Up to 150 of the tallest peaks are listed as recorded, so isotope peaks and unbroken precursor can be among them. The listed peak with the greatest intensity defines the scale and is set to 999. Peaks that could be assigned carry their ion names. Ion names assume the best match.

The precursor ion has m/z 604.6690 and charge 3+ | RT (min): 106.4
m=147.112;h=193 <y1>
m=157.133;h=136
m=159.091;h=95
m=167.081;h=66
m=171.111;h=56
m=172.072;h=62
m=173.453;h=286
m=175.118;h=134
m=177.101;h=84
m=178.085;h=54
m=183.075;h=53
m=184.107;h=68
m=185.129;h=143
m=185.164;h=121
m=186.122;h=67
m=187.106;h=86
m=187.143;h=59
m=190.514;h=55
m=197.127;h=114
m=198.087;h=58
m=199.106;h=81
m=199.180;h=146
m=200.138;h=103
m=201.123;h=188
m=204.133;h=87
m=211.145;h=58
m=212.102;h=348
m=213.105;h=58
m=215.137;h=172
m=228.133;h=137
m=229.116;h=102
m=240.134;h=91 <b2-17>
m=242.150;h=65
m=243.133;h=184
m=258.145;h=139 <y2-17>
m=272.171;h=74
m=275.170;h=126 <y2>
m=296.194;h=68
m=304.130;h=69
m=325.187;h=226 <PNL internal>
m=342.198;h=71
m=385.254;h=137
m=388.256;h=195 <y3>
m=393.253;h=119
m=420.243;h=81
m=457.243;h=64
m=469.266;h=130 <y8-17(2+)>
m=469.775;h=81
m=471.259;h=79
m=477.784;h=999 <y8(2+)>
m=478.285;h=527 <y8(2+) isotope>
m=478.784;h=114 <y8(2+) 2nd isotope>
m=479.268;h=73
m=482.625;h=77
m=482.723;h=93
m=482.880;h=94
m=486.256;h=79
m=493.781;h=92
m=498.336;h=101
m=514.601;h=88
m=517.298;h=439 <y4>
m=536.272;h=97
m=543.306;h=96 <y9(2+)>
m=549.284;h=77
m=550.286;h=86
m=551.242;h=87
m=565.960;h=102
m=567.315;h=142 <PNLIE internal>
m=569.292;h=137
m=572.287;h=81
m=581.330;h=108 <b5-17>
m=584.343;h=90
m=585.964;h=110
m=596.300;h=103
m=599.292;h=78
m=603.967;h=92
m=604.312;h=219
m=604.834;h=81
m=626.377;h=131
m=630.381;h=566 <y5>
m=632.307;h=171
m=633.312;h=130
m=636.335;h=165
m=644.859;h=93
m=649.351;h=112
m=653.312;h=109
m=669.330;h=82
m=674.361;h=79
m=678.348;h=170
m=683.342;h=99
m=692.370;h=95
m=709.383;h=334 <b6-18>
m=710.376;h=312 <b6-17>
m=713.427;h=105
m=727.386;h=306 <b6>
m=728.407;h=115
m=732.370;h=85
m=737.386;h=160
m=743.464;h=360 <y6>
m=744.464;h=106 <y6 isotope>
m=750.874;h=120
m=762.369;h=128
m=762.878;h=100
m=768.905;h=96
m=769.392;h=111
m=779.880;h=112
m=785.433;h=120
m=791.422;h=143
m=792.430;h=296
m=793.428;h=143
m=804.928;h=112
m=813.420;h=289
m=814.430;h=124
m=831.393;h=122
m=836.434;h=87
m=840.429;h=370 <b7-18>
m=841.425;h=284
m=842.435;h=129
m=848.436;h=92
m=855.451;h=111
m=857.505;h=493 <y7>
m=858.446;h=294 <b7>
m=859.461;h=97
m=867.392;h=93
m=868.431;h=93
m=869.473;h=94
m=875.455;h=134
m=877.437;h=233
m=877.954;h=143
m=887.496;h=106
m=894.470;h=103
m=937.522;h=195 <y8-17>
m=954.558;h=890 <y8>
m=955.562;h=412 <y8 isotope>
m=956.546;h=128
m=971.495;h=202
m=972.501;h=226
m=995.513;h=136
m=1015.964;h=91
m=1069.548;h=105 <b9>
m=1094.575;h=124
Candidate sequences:
  QKEVLEMPNLIEIQK 99%
PTMs: none
Elemental formula: C80H138N20O25S
Neutral mass: 1810.985 Da
Stretches of unproven order: Q1-E6

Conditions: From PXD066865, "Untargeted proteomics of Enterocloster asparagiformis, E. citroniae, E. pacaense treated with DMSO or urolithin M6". Conditions of this sample: material: cell lysate; treatment: vehicle (DMSO); time: 4 h. The peptides result from digestion with trypsin. Data were collected on Orbitrap Fusion.